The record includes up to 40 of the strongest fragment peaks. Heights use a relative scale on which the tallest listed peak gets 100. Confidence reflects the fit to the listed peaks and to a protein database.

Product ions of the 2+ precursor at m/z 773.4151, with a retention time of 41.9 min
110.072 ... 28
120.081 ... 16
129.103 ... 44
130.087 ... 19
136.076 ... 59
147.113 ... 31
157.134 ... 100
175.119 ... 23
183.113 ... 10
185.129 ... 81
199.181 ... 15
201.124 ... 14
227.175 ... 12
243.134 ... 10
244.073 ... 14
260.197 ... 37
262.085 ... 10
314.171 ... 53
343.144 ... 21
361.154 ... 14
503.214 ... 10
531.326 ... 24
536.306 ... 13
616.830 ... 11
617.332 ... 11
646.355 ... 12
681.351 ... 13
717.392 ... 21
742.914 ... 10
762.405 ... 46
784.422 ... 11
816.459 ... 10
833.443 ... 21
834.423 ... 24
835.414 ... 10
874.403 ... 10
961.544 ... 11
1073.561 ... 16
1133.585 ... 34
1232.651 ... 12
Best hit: AIEVGDKAPEFELK [99%]
Modifications: none
Molecular formula: C70H112N16O23
Theoretical neutral mass: 1544.8086 Da
Error: +4.5 ppm
Explained intensity: 62%
Bond coverage: 9 of 13
Species: Streptomyces peucetius
Neutral mass: 1544.816 Da
Order not fixed by the main ion series: A1-I2, G5-D6, P9-E10, F11-E12
Labelled peaks:
147.113 y1
260.197 y2
536.306 y4
762.405 y6
833.443 y7
961.544 y8
1133.585 y10
1232.651 y11
616.830 y11 2+
681.351 y12 2+
185.129 b2
314.171 b3
784.422 b8
129.103 y1-H2O
130.087 y1-NH3
157.134 a2
243.134 internal IE
503.214 internal PEFE
120.081 imm(F)
617.332 y11 2+ isotope

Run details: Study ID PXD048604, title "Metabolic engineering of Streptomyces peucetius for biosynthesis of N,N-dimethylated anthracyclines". The sample comes from Streptomyces peucetius subsp. caesius. enzyme=trypsin. Fragment spectra were generated by HCD and measured on Q Exactive HF.